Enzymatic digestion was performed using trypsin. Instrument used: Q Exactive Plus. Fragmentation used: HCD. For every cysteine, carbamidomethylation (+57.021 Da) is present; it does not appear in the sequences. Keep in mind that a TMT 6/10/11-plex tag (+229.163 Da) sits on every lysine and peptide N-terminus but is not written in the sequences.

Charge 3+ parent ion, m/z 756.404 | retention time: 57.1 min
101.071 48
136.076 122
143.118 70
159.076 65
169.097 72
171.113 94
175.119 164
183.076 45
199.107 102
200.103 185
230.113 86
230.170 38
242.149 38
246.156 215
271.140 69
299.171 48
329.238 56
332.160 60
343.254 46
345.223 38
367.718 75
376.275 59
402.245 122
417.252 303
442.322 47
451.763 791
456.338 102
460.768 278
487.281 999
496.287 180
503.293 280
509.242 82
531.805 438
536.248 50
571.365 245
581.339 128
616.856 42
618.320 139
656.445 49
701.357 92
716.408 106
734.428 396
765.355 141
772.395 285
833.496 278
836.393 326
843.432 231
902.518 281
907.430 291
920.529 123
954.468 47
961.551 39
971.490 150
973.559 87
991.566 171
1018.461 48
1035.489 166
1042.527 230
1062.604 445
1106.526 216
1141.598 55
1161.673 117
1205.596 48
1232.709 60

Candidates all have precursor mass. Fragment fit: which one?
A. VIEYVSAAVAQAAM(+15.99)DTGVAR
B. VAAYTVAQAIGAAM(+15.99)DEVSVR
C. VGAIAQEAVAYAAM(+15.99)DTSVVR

A - VIEYVSAAVAQAAM(+15.99)DTGVAR. b and y ions matched: 22 for A, 2 for B and 2 for C.

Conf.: 99%
Interpreted peaks: 101.07: imm(Q), 136.08: imm(Y), 143.12: int. AV-CO, 159.08: int. SA, 171.11: int. AV, 175.12: y1, 200.10: int. AQ, 230.11: int. SAA, 230.17: cleaved tag, 242.15: int. AAV, 246.16: y2, 271.14: int. AQA, 299.17: int. VAQ, 329.24: b1, 345.22: y3, 402.25: y4, 442.32: b2, 503.29: y5, 509.24: y10-H2O 2+, 571.37: b3, 618.32: y6, 701.36: y7-CH4SO, 734.43: b4, 765.36: y7, 772.40: y8-CH4SO, 833.50: b5, 836.39: y8, 843.43: y9-CH4SO, 902.52: b6-H2O, 907.43: y9, 920.53: b6, 971.49: y10-CH4SO, 973.56: b7-H2O, 991.57: b7, 1018.46: y10-NH3, 1035.49: y10, 1042.53: y11-CH4SO, 1062.60: b8, 1106.53: y11, 1141.60: y12-CH4SO, 1161.67: b9, 1205.60: y12, 1232.71: b10